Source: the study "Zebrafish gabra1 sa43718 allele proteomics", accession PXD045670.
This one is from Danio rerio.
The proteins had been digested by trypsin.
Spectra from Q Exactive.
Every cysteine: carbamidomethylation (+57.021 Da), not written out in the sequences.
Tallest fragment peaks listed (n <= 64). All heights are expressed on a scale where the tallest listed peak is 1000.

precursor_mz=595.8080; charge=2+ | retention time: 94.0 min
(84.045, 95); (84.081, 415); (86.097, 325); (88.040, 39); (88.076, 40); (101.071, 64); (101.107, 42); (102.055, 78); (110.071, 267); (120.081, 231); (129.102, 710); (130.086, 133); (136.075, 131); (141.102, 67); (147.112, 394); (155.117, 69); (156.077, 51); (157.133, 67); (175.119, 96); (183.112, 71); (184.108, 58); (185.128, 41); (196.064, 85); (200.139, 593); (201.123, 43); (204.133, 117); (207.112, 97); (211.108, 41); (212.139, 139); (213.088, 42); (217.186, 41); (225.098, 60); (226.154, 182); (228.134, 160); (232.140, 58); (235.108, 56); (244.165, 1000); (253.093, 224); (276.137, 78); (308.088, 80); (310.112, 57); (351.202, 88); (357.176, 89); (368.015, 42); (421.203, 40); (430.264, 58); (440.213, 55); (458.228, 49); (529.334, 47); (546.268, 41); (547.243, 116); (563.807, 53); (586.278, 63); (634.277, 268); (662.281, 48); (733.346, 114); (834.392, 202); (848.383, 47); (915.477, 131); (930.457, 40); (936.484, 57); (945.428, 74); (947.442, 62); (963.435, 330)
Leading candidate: M(ox)KGDVDVSVPK (almost certain)
Modified residues: oxidation on M1
Chemical formula: C50H87N13O18S
Intensity explained: 41%
Bond coverage: 6 of 10
Species: Danio rerio
Observed mass: 1189.601 Da
Residues whose order the peaks leave open: M1-K2, G3-D6
Matched peaks:
84.081 → imm(K-NH3)
88.040 → imm(D)
101.107 → imm(K)
129.102 → y1-H2O+
130.086 → y1-NH3+
147.112 → y1+
212.139 → b2-CH4SO+
226.154 → y2-H2O+
244.165 → y2+
276.137 → b2+
430.264 → y4+
529.334 → y5+
563.807 → precursor-CH4SO++
662.281 → b6+
848.383 → b8+
915.477 → y9+
947.442 → b9+
Further peaks fit a co-eluting peptide: NIETVSGEEGR (2+), giving y1+ 175.119, b2+ 228.134, y2+ 232.140, b3+ 357.176, y5+ 547.243, y6+ 634.277, y7+ 733.346, y8+ 834.392, y9+ 963.435